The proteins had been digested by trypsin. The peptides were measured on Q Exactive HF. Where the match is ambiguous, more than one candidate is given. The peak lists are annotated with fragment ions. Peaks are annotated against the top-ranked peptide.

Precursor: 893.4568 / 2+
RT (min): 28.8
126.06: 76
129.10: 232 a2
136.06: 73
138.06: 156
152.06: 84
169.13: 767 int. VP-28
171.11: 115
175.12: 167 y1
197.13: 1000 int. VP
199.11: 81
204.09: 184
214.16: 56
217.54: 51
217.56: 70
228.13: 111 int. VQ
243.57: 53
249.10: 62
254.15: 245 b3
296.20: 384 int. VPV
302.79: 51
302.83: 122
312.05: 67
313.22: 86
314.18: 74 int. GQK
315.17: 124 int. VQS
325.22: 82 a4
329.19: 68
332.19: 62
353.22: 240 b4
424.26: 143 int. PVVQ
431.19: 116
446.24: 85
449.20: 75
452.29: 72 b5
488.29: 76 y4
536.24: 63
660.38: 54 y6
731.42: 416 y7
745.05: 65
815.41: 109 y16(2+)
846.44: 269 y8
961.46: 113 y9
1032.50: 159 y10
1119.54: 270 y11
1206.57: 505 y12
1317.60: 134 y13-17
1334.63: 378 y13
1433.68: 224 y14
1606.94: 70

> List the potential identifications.
GVPVVQSSADDATAGQKR - 0.99

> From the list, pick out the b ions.
b3, b4 and b5.

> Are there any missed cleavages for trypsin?
1 missed: after K17.

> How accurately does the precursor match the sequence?
Compared with the calculated m/z (893.4581), the error amounts to -1.5 ppm.

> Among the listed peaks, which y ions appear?
y1, y4, y6, y7, y8, y9, y10, y11, y12, y13, y14 and y16.